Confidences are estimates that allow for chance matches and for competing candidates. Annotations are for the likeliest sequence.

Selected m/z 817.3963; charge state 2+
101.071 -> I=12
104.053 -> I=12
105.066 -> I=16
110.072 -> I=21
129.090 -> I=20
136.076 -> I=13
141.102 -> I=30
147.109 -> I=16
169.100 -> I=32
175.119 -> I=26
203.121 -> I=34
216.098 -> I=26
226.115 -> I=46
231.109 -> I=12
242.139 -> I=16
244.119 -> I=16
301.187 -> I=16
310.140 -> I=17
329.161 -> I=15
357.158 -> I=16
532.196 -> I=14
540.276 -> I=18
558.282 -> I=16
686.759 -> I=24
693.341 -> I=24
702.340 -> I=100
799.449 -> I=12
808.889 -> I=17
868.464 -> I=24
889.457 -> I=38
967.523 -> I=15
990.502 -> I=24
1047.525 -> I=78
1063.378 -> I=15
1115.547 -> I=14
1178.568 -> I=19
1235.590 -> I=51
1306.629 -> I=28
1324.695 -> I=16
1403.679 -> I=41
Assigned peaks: 101.071 [immonium Q], 104.053 [immonium M], 175.119 [y1], 203.121 [a2], 216.098 [internal-GTG], 357.158 [internal-PAGM], 693.341 [y14-H2O++], 702.340 [y14++], 808.889 [prec-NH3++], 889.457 [y8], 990.502 [y9], 1047.525 [y10], 1178.568 [y11], 1235.590 [y12], 1306.629 [y13], 1403.679 [y14]
Hits:
  MVPAGMGTGMGQVIER, high, 99%
Modified residues: none
Theoretical neutral mass: 1632.7786 Da
Error: -0.3 ppm
Matched intensity: 55%
Protein: Heterogeneous nuclear ribonucleoprotein M (HNRNPM, A0A8V1AIA0)
Location: 581-596
Residues the ladder does not order: M1-V2, G9-E15

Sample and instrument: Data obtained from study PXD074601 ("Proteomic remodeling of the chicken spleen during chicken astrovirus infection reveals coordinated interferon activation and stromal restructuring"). Derived from Gallus gallus. Conditions of this sample: strain: specific-pathogen-free White Leghorn; material: spleen; time: 4 days post-infection. Peptides were produced with trypsin as the protease. Acquisition was done on Q Exactive.